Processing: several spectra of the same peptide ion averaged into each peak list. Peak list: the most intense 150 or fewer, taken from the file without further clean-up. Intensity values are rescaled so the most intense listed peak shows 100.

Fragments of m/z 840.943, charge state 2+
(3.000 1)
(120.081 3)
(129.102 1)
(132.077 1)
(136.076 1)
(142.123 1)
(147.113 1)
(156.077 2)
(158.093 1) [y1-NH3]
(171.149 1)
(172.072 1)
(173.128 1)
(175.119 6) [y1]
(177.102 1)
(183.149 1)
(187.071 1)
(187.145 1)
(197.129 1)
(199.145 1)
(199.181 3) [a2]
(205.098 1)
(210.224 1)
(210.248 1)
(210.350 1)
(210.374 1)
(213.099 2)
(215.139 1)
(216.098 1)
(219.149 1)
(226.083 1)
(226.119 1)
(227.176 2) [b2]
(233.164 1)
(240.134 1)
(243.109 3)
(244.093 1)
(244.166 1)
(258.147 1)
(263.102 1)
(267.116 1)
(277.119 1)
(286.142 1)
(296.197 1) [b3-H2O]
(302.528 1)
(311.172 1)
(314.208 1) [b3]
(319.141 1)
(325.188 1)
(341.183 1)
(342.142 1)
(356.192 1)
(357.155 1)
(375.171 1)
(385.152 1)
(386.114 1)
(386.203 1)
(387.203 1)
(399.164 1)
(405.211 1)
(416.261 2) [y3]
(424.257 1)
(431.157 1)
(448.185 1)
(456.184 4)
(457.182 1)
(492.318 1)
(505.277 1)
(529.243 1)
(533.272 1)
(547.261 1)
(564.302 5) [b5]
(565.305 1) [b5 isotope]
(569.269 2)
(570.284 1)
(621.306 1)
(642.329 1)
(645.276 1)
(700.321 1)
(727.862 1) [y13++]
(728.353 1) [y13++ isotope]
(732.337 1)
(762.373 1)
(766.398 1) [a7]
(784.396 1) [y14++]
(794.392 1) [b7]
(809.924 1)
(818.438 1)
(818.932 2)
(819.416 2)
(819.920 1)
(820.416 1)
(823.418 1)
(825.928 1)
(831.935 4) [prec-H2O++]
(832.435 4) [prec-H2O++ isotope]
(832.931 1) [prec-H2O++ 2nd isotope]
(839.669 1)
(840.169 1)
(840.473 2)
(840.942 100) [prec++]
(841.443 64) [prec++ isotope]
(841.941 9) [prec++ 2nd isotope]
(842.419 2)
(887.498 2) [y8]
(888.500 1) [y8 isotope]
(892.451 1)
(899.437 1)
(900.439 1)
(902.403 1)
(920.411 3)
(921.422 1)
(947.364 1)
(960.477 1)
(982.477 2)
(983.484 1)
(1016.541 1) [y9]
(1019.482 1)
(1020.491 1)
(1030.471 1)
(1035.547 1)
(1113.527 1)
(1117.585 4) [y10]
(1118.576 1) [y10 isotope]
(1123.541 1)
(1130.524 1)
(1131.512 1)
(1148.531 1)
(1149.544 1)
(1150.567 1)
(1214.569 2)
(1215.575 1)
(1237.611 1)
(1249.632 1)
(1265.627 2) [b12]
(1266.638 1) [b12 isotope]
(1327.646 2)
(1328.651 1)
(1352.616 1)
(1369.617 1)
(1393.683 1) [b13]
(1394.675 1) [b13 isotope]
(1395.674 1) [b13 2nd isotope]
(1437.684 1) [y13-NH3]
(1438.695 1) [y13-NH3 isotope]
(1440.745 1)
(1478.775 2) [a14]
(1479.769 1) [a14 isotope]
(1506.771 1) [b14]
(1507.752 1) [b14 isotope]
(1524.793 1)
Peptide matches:
  ILSIDTEGLTAEQIR and a sodium ion in place of a proton (+21.982 Da), position not fixed by the fragments, probability 99%
Source protein: Putative selenoprotein YdfZ (ydfZ, P64463)
Protein positions: 28-42
Protein's organism: Escherichia coli

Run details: Origin (species): Escherichia coli. The fragmentation method was HCD.